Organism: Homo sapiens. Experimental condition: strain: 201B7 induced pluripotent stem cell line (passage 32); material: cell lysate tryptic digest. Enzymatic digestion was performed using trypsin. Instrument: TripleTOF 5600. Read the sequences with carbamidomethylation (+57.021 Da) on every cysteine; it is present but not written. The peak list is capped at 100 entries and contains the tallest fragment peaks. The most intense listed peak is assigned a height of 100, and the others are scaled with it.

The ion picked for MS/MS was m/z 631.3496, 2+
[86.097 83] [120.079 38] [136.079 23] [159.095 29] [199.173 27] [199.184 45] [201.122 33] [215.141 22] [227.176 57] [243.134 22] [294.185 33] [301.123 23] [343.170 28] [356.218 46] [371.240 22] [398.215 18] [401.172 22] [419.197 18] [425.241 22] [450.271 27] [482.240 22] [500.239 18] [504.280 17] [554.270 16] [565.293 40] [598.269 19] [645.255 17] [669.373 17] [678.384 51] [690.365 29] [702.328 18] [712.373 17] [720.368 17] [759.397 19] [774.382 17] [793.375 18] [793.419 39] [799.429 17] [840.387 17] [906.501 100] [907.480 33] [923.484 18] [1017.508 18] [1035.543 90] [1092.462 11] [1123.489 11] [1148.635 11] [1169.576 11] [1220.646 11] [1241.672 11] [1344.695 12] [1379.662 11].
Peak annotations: 294.185 -> y2 +FK; 450.271 -> y4 +GV; 565.293 -> y5 +D; 678.384 -> y6 +I; 793.419 -> y7 +D; 906.501 -> y8 +I; 1035.543 -> y9 +E; 1148.635 -> y10 +L; 227.176 -> b2 +LL; 356.218 -> b3 +E; 1017.508 -> y9-H2O; 199.184 -> a2; 215.141 -> internal LE-CO; 243.134 -> internal LE; 401.172 -> internal DIDG; 419.197 -> internal DGVF; 86.097 -> Imm-L/I; 120.079 -> Imm-F
Proposed peptide: LLEIDIDGVFK
Confidence: very strong
Alternative assignments: none close
PTMs: none
Elemental formula: C59H96N12O18
Monoisotopic mass: 1260.6966 Da
Share of listed intensity explained: 54%
Cleavages seen: 8 of 10
Observed mass: 1260.685 Da
Order not fixed by the main ion series: G8-V9, F10-K11